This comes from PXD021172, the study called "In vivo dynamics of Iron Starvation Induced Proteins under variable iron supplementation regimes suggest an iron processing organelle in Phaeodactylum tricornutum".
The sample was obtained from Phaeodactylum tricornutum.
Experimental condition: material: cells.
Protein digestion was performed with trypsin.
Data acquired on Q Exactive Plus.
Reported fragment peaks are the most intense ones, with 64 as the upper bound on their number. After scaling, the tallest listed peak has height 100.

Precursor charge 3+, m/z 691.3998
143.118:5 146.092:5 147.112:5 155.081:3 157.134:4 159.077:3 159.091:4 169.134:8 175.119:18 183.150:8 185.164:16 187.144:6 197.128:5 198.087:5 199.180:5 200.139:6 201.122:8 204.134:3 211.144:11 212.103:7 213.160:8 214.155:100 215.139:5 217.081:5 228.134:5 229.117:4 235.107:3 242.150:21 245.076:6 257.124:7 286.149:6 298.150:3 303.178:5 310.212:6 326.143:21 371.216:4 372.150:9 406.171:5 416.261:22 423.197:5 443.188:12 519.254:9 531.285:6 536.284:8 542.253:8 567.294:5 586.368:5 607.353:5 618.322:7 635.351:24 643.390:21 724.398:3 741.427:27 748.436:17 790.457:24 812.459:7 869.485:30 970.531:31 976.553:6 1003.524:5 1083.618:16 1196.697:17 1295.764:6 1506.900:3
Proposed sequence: [Carbamidomethyl]-ALPGGNPLVILTGAPLDLQR, probability 75%
Observed mass: 2071.178 Da
Annotated peaks:
* 155.081 = int(PG)
* 159.077 = int(TG)
* 175.119 = y1
* 183.150 = int(LP-CO)
* 185.164 = int(LV-CO)
* 187.144 = int(LT-CO)
* 197.128 = int(LT-H2O)
* 201.122 = int(LD-CO)
* 211.144 = int(LP)
* 212.103 = int(NP)
* 213.160 = int(LV)
* 214.155 = a2
* 215.139 = int(LT)
* 229.117 = int(LD)
* 242.150 = b2
* 286.149 = y2-NH3
* 303.178 = y2
* 310.212 = int(PLV)
* 326.143 = int(PGGN)
* 371.216 = y6++
* 416.261 = y3
* 423.197 = int(PGGNP)
* 531.285 = y4
* 536.284 = int(PGGNPL)
* 567.294 = b6
* 724.398 = y6-NH3
* 741.427 = y6
* 812.459 = y7
* 869.485 = y8
* 970.531 = y9
* 1083.618 = y10
* 1196.697 = y11
* 1295.764 = y12